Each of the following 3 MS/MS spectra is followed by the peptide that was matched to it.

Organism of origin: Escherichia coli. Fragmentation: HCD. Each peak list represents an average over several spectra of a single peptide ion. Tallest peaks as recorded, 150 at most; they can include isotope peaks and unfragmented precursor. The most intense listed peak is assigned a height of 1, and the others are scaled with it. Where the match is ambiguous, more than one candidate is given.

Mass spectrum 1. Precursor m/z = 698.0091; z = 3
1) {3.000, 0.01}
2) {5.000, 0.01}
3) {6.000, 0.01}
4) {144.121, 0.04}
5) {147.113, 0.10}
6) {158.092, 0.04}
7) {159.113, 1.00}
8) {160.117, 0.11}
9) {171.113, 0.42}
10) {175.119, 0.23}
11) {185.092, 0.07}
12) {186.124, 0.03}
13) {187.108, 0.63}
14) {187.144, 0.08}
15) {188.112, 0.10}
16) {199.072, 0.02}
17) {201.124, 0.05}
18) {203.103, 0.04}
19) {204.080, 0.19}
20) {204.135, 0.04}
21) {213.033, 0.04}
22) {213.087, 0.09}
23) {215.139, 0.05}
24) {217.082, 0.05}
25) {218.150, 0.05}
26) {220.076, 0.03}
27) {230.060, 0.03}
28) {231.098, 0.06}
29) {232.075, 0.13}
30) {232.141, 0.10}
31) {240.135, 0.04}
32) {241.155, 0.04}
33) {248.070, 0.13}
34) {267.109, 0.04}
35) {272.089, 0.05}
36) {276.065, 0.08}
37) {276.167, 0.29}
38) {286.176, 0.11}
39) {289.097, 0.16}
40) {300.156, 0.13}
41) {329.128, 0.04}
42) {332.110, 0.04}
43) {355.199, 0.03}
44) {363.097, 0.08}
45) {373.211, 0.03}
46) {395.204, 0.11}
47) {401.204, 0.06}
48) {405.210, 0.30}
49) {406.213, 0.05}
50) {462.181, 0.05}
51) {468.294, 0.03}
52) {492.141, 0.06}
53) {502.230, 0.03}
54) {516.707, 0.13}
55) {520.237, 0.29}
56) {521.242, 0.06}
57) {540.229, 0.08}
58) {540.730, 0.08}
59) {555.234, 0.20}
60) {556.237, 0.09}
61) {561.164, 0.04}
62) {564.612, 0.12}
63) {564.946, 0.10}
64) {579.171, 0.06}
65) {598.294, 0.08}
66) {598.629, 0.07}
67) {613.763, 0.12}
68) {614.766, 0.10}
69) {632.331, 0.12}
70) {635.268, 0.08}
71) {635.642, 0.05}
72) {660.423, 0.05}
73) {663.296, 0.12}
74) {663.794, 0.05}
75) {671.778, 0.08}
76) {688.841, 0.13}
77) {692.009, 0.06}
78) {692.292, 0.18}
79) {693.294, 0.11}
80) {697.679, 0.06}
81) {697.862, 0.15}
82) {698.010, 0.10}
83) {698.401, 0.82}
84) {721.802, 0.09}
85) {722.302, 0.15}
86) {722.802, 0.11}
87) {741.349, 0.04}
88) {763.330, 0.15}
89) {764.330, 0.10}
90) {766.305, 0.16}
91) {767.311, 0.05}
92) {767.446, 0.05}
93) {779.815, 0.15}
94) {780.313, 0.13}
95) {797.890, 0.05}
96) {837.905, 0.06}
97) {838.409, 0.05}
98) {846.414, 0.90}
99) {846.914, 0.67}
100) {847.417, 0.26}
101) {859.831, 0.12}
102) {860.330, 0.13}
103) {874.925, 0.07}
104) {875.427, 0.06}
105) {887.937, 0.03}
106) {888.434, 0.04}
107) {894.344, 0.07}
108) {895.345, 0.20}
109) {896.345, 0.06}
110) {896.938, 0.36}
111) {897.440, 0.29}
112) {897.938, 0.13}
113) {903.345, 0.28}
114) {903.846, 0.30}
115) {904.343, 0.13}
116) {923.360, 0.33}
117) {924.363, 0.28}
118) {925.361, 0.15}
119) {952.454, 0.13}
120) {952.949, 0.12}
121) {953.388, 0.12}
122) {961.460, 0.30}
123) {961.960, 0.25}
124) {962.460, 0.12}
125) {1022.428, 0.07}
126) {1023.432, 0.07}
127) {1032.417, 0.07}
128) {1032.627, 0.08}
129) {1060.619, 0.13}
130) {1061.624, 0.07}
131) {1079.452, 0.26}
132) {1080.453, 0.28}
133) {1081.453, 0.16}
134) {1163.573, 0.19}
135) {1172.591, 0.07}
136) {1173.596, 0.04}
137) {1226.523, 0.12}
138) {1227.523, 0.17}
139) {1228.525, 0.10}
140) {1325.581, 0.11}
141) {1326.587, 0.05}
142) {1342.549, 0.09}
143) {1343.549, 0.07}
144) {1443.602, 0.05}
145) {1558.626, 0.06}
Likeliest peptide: GLETPLRPPVHEMDN(deam)ETR, probability 0.99
Theoretical neutral mass: 2091.0055 Da
Fragment ions: 175.12: y1 +R; 276.17: y2 +T; 405.21: y3 +E; 520.24: y4 +N(deam); 635.27: y5 +D; 766.31: y6 +M; 895.35: y7 +E; 516.71: y8^2+ +H; 1325.58: y11 +PPV; 663.30: y11^2+; 741.35: y12^2+ +R; 797.89: y13^2+ +L; 846.41: y14^2+ +P; 896.94: y15^2+ +T; 598.29: y15^3+; 961.46: y16^2+ +E; 171.11: b2 +GL; 300.16: b3 +E; 401.20: b4 +T; 767.45: b7 +PLR; 1060.62: b10 +PPV; 158.09: y1-17; 502.23: y4-18; 837.91: y14-17^2+; 887.94: y15-18^2+; 952.45: y16-18^2+; 373.21: a4; 1032.63: a10; 692.01: p-18^3+; 698.01: p^3+; 468.29: TPLR internal; 660.42: PLRPPV internal; 406.21: y3 isotope; 521.24: y4 isotope; 598.63: y15^3+ isotope; 663.79: y11^2+ isotope; 767.31: y6 isotope; 838.41: y14-17^2+ isotope; 846.91: y14^2+ isotope; 847.42: y14^2+ 2nd isotope; 888.43: y15-18^2+ isotope; 896.35: y7 isotope; 897.44: y15^2+ isotope; 897.94: y15^2+ 2nd isotope; 952.95: y16-18^2+ isotope; 961.96: y16^2+ isotope; 962.46: y16^2+ 2nd isotope; 1061.62: b10 isotope; 1326.59: y11 isotope

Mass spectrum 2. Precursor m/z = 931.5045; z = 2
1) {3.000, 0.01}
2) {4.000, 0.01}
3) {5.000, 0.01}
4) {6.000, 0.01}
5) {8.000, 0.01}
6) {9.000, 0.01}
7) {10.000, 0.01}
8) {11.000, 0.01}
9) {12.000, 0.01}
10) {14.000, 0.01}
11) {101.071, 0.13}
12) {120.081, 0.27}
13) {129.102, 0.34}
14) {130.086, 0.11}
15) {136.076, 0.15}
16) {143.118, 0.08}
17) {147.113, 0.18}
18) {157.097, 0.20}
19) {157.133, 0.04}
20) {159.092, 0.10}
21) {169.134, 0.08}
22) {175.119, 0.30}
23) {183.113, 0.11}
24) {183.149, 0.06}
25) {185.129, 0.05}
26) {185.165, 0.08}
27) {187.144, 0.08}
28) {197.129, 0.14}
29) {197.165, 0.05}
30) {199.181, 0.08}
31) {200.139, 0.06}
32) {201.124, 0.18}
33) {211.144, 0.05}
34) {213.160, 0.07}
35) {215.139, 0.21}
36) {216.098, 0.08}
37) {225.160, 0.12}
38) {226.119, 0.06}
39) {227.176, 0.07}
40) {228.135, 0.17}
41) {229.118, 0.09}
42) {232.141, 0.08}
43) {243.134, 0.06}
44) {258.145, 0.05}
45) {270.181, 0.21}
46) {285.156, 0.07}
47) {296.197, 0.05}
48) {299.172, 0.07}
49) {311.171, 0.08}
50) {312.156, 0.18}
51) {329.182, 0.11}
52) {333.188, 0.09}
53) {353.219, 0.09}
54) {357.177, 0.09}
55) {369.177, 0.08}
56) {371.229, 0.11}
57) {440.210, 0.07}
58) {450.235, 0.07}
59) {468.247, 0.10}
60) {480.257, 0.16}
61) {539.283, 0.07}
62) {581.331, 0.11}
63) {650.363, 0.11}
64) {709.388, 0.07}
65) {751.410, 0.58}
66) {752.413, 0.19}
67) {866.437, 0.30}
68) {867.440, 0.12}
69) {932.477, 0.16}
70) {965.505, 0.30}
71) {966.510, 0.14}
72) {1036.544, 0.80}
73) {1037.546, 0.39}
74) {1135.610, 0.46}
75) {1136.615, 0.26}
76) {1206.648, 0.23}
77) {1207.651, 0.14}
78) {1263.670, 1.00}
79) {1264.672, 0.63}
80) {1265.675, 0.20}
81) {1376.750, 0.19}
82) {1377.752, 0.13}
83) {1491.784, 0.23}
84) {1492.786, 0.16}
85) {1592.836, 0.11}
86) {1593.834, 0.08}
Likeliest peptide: GVLTN(deam)LGAVAVDTGIFTGR, probability 0.99
Theoretical neutral mass: 1860.9945 Da
Fragment ions: 175.12: y1 +R; 232.14: y2 +G; 333.19: y3 +T; 480.26: y4 +F; 650.36: y6 +GI; 751.41: y7 +T; 866.44: y8 +D; 965.51: y9 +V; 1036.54: y10 +A; 1135.61: y11 +V; 1206.65: y12 +A; 1263.67: y13 +G; 1376.75: y14 +L; 1491.78: y15 +N(deam); 1592.84: y16 +T; 157.10: b2 +GV; 270.18: b3 +L; 371.23: b4 +T; 353.22: b4-18; 468.25: b5-18; 581.33: b6-18; 709.39: b8-18; 129.10: a2; 185.17: VL-28 internal; 187.14: LT-28 internal; 197.13: LT-18 internal; 201.12: N(deam)L-28 internal; 213.16: VL internal; 215.14: LT internal; 228.14: GAV internal; 229.12: N(deam)L internal; 299.17: GAVA internal; 357.18: N(deam)LGA internal; 120.08: immonium F; 752.41: y7 isotope; 867.44: y8 isotope; 966.51: y9 isotope; 1037.55: y10 isotope; 1136.62: y11 isotope; 1207.65: y12 isotope; 1264.67: y13 isotope; 1265.68: y13 2nd isotope; 1377.75: y14 isotope; 1492.79: y15 isotope; 1593.83: y16 isotope

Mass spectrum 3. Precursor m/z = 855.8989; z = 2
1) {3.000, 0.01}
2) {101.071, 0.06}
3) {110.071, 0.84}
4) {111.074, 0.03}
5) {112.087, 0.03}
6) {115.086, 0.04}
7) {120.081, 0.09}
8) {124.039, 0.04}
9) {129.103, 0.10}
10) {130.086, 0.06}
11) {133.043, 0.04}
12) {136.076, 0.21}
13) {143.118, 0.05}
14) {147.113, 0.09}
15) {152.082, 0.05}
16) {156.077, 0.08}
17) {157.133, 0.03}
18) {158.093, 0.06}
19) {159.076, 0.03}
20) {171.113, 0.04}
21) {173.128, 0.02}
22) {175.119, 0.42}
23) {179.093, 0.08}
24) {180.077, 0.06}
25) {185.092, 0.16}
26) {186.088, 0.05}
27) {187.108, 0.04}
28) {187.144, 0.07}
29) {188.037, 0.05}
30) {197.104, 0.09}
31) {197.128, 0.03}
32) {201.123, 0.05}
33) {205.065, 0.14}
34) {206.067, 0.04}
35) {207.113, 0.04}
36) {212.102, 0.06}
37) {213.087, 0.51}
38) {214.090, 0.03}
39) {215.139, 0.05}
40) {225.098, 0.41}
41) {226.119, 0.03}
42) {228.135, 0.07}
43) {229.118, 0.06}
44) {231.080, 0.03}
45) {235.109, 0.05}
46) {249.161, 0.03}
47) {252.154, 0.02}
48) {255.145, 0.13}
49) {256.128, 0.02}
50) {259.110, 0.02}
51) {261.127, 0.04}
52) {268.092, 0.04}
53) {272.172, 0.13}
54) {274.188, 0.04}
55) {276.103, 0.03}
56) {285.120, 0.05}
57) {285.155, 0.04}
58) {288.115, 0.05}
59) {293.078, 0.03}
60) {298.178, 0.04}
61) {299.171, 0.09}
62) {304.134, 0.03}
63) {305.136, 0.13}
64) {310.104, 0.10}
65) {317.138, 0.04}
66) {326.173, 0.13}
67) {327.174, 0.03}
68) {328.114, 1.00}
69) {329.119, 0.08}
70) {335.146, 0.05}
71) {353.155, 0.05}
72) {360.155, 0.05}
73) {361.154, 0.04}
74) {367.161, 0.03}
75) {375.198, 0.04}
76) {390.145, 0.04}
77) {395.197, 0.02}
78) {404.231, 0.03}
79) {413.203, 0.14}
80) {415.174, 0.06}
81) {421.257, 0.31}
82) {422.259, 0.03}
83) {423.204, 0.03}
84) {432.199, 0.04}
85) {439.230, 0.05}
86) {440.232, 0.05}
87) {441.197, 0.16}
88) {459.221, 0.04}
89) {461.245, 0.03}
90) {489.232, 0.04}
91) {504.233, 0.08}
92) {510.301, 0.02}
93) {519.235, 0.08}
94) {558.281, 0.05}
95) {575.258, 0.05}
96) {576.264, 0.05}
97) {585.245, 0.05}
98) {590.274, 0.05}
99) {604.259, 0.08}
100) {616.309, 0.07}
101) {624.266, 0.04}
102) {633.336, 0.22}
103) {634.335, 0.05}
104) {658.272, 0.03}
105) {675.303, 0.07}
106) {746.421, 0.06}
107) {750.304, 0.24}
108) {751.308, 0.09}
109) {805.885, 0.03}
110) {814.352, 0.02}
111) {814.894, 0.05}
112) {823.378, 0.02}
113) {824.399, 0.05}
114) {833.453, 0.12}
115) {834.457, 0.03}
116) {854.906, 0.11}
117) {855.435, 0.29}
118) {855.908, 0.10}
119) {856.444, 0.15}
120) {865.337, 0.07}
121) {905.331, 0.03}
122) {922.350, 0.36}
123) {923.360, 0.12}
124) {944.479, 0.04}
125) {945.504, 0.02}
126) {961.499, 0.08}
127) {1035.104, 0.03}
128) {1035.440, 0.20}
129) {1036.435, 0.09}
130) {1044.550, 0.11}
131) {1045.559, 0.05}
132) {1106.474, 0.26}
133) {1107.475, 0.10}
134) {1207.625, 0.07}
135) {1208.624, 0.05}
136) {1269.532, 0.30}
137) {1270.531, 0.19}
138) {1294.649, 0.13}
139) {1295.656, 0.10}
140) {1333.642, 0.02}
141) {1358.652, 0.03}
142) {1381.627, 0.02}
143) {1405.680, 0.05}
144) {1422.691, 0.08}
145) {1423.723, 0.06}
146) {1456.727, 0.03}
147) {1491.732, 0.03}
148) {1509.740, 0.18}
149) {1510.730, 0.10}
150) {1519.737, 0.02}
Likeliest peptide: HSQSYM(ox)QSLPDFVR, probability 0.99
Theoretical neutral mass: 1709.7832 Da
Fragment ions: 175.12: y1 +R; 274.19: y2 +V; 421.26: y3 +F; 633.34: y5 +PD; 746.42: y6 +L; 833.45: y7 +S; 1358.65: y11; 225.10: b2 +HS; 353.16: b3 +Q; 158.09: y1-17; 404.23: y3-17; 616.31: y5-17; 944.48: y8-17; 1044.55: y9-64; 1207.63: y10-64; 1294.65: y11-64; 1422.69: y12-64; 1509.74: y13-64; 335.15: b3-18; 585.25: b5-18; 814.35: b7-64; 197.10: a2; 855.91: p^2+; 298.18: SLP internal; 326.17: LPD internal; 360.16: PDF internal; 413.20: SLPD internal; 459.22: PDFV internal; 101.07: immonium Q; 110.07: immonium H; 112.09: immonium R-17; 120.08: immonium F; 136.08: immonium Y; 111.07: immonium H isotope; 327.17: LPD internal isotope; 422.26: y3 isotope; 634.34: y5 isotope; 834.46: y7 isotope; 1045.56: y9-64 isotope; 1208.62: y10-64 isotope; 1295.66: y11-64 isotope; 1510.73: y13-64 isotope